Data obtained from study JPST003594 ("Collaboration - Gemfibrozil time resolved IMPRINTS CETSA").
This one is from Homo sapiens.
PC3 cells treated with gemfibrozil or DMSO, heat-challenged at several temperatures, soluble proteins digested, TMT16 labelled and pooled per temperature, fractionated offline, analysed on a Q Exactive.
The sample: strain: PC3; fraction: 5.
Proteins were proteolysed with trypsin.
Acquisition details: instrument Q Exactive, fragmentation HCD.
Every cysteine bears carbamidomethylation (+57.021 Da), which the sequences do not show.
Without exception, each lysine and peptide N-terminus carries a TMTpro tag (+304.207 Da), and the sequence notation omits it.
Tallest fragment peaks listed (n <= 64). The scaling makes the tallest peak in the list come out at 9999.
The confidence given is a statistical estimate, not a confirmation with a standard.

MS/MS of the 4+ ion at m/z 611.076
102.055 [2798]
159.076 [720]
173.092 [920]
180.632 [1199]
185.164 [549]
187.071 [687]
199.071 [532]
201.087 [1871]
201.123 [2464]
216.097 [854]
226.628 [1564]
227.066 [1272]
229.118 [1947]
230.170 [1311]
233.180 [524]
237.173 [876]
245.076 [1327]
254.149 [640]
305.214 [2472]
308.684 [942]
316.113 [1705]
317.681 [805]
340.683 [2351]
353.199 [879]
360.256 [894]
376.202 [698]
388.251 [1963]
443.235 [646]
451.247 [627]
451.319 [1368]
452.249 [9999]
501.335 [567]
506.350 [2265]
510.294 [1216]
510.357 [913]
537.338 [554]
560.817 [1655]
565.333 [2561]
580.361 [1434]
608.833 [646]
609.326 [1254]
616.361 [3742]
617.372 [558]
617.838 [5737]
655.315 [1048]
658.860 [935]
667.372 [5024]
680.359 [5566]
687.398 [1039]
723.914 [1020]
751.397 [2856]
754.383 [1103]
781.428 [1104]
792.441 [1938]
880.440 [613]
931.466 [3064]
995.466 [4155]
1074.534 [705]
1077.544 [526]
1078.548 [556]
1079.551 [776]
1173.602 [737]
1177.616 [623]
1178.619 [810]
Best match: M[+15.9949]LDAEDIVNTARPDEK - 99%
Modifications: oxidation on M1
Molecular formula: C91[13C]14H175N23[15N]4O36S
Calculated mass: 2440.2765 Da
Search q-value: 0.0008
Source protein: Alpha-actinin-4 (ACTN4, O43707)
Protein positions: 240-255
Order not shown by the fragments: A11-R12, P13-D14
Peak assignments:
452.25,b1
617.84,y8²⁺
680.36,b3
667.37,y9²⁺
995.47,b6
616.36,b3-CH4SO
931.47,b14²⁺
751.40,b4
102.06,imm(E)
565.33,b2
305.21,cleaved tag
201.12,internal LD-CO
229.12,internal LD
792.44,y4
201.09,internal AE
316.11,internal DAE
560.82,y7²⁺
580.36,y2
451.32,y1
245.08,internal ED
227.07,internal ED-H2O
609.33,y8-NH3²⁺
510.29,y6²⁺
781.43,y11²⁺
687.40,b4-CH4SO
723.91,y10²⁺
658.86,y9-NH3²⁺
173.09,internal TA
216.10,internal NT
159.08,internal DA-CO
187.07,internal DA
608.83,y8-H2O²⁺
443.24,internal NTAR
880.44,b5
501.34,b2-CH4SO
537.34,a2